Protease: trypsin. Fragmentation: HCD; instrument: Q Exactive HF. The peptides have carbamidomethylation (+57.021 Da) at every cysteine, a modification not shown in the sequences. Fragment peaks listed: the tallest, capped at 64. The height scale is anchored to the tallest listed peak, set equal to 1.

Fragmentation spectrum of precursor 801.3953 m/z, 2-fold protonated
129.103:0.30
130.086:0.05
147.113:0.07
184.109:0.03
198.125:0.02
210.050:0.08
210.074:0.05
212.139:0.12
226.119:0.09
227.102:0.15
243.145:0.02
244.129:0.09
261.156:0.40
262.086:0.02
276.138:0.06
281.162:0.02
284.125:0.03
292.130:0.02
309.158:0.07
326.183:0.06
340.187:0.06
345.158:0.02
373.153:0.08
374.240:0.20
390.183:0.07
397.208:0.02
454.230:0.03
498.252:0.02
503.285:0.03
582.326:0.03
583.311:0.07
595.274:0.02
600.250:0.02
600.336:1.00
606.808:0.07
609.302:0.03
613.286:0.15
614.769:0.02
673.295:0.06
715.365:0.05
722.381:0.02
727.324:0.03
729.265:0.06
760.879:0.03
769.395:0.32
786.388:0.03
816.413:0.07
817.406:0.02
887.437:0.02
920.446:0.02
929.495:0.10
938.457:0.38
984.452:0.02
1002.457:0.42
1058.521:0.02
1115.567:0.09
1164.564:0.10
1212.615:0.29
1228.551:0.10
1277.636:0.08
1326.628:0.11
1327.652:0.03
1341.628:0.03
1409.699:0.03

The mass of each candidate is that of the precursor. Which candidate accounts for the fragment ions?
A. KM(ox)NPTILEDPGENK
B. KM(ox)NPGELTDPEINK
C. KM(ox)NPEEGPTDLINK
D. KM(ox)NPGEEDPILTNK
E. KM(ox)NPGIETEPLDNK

The answer is B.

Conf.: secure, 99%
Fragment assignments:
- y5, 600.336
- b9, 1002.457
- y2, 261.156
- b9-CH4SO, 938.457
- p-CH4SO 2+, 769.395
- y1-H2O, 129.103
- y11, 1212.615
- y3, 374.240
- int(PGELTD), 613.286
- int(PE), 227.102
- b2-CH4SO, 212.139
- b11, 1228.551
- y8, 929.495
- y10, 1115.567
- y2-NH3, 244.129
- b12-CH4SO, 1277.636
- b3-NH3, 373.153
- y7, 816.413
- y1, 147.113
- y5-NH3, 583.311
- b3, 390.183
- y11 2+, 606.808
- b3-CH4SO, 326.183
- int(PEI), 340.187
- b2, 276.138
- b6, 673.295
- y6, 715.365
- y1-NH3, 130.086
- int(PEIN), 454.230
- b7, 786.388
- int(PGE), 284.125
- y5-H2O, 582.326
- b6-CH4SO, 609.302
- y4, 503.285
- b12, 1341.628
- y13-CH4SO, 1409.699
- y9, 1058.521
- b9-H2O, 984.452
- b8, 887.437
- int(M(ox)N), 262.086
- b7-CH4SO, 722.381
- b11 2+, 614.769
- y2-H2O, 243.145
- int(PGEL), 397.208